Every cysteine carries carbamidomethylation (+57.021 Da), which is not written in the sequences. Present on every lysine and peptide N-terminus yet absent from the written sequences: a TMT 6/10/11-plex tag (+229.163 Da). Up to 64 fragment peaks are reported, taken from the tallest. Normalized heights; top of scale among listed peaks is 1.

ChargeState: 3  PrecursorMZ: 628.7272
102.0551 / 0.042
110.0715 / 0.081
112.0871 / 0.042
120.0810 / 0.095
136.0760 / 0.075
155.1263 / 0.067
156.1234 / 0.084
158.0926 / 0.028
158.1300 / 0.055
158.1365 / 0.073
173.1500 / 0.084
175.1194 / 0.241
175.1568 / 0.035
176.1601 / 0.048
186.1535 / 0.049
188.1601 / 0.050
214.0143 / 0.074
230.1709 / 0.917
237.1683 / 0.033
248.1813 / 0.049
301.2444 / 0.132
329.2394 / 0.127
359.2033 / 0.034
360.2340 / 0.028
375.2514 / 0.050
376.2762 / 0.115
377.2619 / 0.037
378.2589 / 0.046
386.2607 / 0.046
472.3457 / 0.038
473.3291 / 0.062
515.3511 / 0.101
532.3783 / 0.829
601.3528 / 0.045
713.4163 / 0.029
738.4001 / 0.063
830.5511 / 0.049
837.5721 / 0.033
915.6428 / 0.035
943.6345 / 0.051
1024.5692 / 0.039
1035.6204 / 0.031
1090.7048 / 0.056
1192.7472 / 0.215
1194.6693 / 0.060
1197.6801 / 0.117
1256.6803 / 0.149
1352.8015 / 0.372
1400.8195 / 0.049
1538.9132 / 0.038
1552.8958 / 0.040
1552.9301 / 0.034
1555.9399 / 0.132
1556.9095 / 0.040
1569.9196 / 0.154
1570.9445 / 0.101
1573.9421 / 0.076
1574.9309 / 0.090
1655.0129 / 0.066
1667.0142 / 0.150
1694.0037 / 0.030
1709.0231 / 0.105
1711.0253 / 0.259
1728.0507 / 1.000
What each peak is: 230.1709: tag ion; 532.3783: y2; 1352.8015: b8; 175.1194: y1; 1555.9399: y9; 301.2444: a1; 329.2394: b1; 515.3511: y2-NH3; 120.0810: F immonium; 1090.7048: b6; 943.6345: b5; 830.5511: b4; 386.2607: b2; 112.0871: R-NH3 immonium; 1538.9132: y9-NH3; 915.6428: a5; 158.0926: y1-NH3
Candidate: VGSKLFFDKR
Confidence in the match: 0.99
Cleavages seen: 7 of 9 | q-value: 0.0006 | Species: Homo sapiens | Measured neutral mass: 1883.160 Da | Order not shown by the fragments: S3-K4, F7-D8

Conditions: Taxonomy: Homo sapiens. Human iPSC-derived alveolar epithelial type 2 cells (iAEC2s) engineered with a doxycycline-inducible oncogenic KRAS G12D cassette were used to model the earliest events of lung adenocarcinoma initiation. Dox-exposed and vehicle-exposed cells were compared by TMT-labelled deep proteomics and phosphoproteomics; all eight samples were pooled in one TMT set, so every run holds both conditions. Experimental condition: strain: iPSC line with NKX2-1 GFP and SFTPC tdTomato reporters; material: iPSC-derived alveolar epithelial type 2 cells; genotype: doxycycline-inducible KRAS G12D in AAVS1; extract: whole proteome; tmt mix: doxycycline vs vehicle. Protein cleavage by trypsin. Run on Q Exactive HF-X. Fragment m/z values are singly charged equivalents where a charge could be assigned, and as recorded otherwise.